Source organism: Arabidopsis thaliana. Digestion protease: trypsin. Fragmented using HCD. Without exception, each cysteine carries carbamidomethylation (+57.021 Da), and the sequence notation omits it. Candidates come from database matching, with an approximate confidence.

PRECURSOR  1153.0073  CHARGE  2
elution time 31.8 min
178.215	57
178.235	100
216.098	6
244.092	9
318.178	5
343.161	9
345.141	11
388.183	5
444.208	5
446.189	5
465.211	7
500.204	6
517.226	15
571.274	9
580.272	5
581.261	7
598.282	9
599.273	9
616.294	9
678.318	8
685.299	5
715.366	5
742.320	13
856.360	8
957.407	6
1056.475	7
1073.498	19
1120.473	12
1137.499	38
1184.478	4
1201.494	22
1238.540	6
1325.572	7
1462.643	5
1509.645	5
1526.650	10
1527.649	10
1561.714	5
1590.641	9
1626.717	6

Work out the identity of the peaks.
1137.499: y11-CH4SO
1201.494: y11
517.226: b5
742.320: y7
345.141: internal TNE
1527.649: y15-CH4SO 13C
1526.650: y15-CH4SO
1590.641: y15
343.161: internal NEV
616.294: b6
599.273: b6-NH3
598.282: b6-H2O
678.318: y7-CH4SO
856.360: y8
1325.572: y13-CH4SO
465.211: y4
957.407: y9
500.204: b5-NH3
1238.540: y12-CH4SO
444.208: internal TNEV
388.183: b4
446.189: internal TTNE
715.366: b7
685.299: y6
318.178: y3
1184.478: y11-NH3

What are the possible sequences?
ATTNEVVSNSTPM[Oxidation]TNGGYM[Oxidation]NGK (99%)

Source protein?
Biotin carboxyl carrier protein of acetyl-CoA carboxylase 2, chloroplastic (BCCP2, Q9LLC1), residues 54 to 75 (not unique: other genes encoding it, 1).